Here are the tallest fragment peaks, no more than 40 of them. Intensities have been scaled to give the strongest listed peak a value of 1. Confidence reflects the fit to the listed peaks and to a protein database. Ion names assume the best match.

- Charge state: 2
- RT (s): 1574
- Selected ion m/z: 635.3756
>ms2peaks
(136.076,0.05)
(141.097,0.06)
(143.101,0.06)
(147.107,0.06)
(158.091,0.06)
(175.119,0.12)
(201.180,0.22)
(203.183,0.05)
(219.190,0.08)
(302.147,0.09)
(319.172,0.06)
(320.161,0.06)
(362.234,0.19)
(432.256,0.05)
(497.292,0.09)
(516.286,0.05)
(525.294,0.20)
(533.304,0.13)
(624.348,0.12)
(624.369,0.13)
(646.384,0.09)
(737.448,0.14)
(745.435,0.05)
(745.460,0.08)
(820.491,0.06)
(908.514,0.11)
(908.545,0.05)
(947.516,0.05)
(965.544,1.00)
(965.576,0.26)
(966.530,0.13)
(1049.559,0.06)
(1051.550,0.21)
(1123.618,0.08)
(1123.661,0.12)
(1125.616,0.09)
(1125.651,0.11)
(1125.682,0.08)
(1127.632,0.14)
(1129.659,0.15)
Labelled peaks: 136.076 is immonium Y | 158.091 is y1-NH3 | 175.119 is y1 | 302.147 is y3-NH3 | 319.172 is y3 | 362.234 is b1 | 432.256 is y4 | 516.286 is y5-NH3 | 525.294 is b2 | 533.304 is y5 | 624.369 is b3 | 646.384 is y6 | 737.448 is b4 | 745.460 is y7 | 820.491 is b5-H2O | 908.514 is y8
Top hit: [+304.2054]-GYVITISGR
Posterior probability: 99%
Competing matches: none
Modifications: an iTRAQ 8-plex tag on the N-terminus
Molecular formula: C50[13C]7H96N15[15N]O16
Explained intensity: 32%
Bonds covered: 7 of 8
From protein: HotDog ACOT-type domain-containing protein (ACOT7, A0ABI8AFG7)
Location: 326-334
Protein's organism: Felis catus
Order taken from the database: S7-G8

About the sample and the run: Sampled organism(s): Felis catus. Conditions of this sample: time: 7 days post-infection. Proteins were digested with trypsin. Instrument used: TripleTOF 5600.